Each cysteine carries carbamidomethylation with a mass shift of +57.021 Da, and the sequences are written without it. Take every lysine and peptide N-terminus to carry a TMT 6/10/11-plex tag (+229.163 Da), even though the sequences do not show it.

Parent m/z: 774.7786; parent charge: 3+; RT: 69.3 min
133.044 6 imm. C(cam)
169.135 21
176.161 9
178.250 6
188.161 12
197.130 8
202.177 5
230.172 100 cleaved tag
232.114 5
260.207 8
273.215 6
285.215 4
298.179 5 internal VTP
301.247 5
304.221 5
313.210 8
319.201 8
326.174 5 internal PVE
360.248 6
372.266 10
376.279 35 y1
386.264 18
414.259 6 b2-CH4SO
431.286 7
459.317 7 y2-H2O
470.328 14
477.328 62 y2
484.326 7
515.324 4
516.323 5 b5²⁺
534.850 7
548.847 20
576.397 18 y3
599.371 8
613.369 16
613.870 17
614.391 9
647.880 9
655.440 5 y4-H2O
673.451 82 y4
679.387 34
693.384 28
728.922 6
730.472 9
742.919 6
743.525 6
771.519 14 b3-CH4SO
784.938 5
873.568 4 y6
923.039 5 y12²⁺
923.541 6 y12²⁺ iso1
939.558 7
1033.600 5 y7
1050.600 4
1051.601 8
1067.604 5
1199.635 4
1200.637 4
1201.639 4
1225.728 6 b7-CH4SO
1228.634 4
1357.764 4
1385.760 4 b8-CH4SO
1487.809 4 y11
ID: M(ox)TKPVEECVTPVTK
Reliability: 0.99
Other contenders: none found
Bond coverage: 9 of 13
From protein: 3-chloro-4-hydroxyphenylacetate reductive dehalogenase (cprA, P81594)
Species: Desulfitobacterium hafniense
Precursor neutral mass: 2321.314 Da

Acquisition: Sample: Desulfitobacterium hafniense DCB-2. Experimental condition: strain: DCB-2; material: cells; extract: OFF-Gel peptide fraction; fraction: 07. The proteins were cleaved with trypsin. Precursors were fragmented using HCD; instrument: Orbitrap Fusion Lumos.